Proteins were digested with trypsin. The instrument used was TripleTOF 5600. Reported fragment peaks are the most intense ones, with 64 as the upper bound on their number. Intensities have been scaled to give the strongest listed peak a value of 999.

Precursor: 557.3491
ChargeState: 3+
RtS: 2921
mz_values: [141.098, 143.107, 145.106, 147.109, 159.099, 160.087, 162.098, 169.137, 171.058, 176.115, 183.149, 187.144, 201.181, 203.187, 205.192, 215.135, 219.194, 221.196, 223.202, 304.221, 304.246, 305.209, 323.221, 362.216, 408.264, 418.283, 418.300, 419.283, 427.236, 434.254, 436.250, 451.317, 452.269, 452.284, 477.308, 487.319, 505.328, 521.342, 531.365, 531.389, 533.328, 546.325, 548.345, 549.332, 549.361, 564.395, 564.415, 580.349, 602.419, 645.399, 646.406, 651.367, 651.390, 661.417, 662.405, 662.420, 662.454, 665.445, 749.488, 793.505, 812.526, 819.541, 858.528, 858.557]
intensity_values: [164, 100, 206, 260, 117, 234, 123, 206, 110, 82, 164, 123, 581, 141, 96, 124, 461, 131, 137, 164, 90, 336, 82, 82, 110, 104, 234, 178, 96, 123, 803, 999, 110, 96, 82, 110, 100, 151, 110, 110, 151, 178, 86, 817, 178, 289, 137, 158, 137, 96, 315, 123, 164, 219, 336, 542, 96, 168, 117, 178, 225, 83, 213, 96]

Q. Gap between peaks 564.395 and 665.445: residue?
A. Subtraction gives 101.050, which matches the residue mass of threonine (T) (101.048).

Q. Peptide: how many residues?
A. A total of 9 residues.

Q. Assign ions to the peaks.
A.
451.317,y1
564.395,y2
665.445,y3
812.526,y4
436.250,b1
549.332,b2
662.420,b3
858.528,b5
408.264,a1
521.342,a2
305.209,tag ion

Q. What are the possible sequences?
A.
  [iTRAQ8plex]-MLLPVFTLK[iTRAQ8plex] [90%]

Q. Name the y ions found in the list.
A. y1, y2, y3 and y4.

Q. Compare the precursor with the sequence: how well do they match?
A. m/z calculated: 557.3560. Resulting error: -12.4 ppm.

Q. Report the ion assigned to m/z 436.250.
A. The peak at m/z 436.250 is assigned to b1, which represents the first residue (M), charge 1+.

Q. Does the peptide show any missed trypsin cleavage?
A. No.